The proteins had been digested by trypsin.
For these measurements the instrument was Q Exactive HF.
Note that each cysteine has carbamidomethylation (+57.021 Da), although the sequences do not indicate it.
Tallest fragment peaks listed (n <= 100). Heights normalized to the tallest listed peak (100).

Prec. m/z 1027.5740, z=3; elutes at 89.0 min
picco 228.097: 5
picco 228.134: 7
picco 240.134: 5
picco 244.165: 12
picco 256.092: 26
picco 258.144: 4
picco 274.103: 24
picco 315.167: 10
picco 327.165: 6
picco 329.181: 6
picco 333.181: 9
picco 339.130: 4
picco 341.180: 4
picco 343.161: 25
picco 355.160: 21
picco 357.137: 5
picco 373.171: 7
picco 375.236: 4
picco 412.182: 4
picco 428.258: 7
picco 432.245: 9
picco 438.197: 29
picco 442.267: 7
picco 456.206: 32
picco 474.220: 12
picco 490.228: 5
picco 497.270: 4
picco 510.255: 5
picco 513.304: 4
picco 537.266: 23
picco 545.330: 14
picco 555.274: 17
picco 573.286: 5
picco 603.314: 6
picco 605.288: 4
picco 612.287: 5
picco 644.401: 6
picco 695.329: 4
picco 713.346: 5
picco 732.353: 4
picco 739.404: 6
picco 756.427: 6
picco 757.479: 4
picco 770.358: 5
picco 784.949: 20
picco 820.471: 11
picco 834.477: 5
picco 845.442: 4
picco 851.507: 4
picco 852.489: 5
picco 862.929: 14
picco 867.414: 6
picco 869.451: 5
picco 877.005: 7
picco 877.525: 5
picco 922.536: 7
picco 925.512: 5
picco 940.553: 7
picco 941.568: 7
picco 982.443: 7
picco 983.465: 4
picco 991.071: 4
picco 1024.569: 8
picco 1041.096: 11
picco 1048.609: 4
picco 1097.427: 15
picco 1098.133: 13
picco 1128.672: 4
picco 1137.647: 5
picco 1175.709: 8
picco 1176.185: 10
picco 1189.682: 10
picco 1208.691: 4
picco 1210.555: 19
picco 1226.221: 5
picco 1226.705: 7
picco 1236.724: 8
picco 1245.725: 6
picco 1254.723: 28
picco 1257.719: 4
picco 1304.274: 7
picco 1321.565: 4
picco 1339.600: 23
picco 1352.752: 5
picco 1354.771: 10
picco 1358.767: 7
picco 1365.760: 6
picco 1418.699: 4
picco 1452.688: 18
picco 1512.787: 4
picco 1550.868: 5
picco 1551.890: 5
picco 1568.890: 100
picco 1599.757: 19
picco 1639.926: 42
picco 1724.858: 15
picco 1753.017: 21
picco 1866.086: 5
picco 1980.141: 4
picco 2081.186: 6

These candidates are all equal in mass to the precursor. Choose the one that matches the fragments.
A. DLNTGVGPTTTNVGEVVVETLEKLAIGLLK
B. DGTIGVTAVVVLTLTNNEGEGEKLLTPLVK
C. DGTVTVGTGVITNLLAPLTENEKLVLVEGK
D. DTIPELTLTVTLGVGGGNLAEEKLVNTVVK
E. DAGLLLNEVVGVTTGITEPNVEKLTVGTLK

Answer: C, DGTVTVGTGVITNLLAPLTENEKLVLVEGK.

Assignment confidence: confident
Marked peaks: NL internal at 228.134, EK-H2O internal at 240.134, b3-H2O+ at 256.092, EK internal at 258.144, b3+ at 274.103, y3-H2O+ at 315.167, ITN internal at 329.181, y3+ at 333.181, b4-H2O+ at 355.160, b4+ at 373.171, y4+ at 432.245, ITNL internal at 442.267, b5-H2O+ at 456.206, b5+ at 474.220, y5+ at 545.330, b6-H2O+ at 555.274, b6+ at 573.286, b7-H2O+ at 612.287, y6+ at 644.401, b8-H2O+ at 713.346, y7+ at 757.479, b9-H2O+ at 770.358, y14++ at 784.949, y15++ at 820.471, b10-H2O+ at 869.451, y16++ at 877.005, y19++ at 1041.096, y10+ at 1128.672, y23++ at 1226.221, y24-H2O++ at 1245.725, y24++ at 1254.723, y11+ at 1257.719, y25++ at 1304.274, y26++ at 1354.771, y12+ at 1358.767, b27-H2O++ at 1365.760, y14-H2O+ at 1550.868, y14-NH3+ at 1551.890, y14+ at 1568.890, y15+ at 1639.926, y16+ at 1753.017, y17+ at 1866.086, y18+ at 1980.141, y19+ at 2081.186